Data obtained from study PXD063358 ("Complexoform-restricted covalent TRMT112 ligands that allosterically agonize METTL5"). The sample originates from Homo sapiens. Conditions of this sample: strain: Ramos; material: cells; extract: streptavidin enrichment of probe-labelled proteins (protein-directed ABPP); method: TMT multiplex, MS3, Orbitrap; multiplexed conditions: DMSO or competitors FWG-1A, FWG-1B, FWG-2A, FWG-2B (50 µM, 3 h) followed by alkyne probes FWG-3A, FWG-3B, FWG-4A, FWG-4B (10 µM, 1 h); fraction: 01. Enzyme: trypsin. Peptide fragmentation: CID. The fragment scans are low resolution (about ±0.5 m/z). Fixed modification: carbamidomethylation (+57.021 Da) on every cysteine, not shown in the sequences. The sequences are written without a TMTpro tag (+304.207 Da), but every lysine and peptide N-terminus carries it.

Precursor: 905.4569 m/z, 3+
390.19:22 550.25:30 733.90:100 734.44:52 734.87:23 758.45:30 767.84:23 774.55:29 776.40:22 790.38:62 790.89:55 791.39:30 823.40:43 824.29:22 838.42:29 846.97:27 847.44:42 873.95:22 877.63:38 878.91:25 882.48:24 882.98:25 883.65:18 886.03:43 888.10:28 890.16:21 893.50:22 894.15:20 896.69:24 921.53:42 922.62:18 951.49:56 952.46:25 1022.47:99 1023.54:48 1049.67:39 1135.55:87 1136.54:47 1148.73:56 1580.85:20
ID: VEQLFQVM(+15.99)NGILAQDSACSQR
Posterior probability: 0.99
Next best: none
Modifications: oxidation on M8; Elemental formula: C108[13C]7H189N31[15N]2O38S2; Calculated monoisotopic mass: 2713.3488 Da; Precursor error: +0.0 ppm; From protein: DNA-dependent protein kinase catalytic subunit (PRKDC, P78527); Location: 3764-3784; Protein's organism: Homo sapiens; Residues the ladder does not order: V1-L4, M8-G10, D15-A17, S19-R21
Explained peaks:
390.19 22 y3
550.25 30 y4
733.90 100 b10^2
734.44 52 ?
734.87 23 ?
758.45 30 ?
767.84 23 ?
774.55 29 b4
776.40 22 ?
790.38 62 b11^2
790.89 55 ?
791.39 30 ?
823.40 43 y7
824.29 22 y7 isotope
838.42 29 ?
846.97 27 ?
847.44 42 b12^2
873.95 22 ?
877.63 38 ?
878.91 25 ?
882.48 24 ?
882.98 25 b13^2
883.65 18 ?
886.03 43 ?
888.10 28 ?
890.16 21 ?
893.50 22 a5
894.15 20 ?
896.69 24 ?
921.53 42 b5
922.62 18 b5 isotope
951.49 56 y8
952.46 25 y8 isotope
1022.47 99 y9
1023.54 48 y9 isotope
1049.67 39 b6
1135.55 87 y10
1136.54 47 y10 isotope
1148.73 56 b7
1580.85 20 ?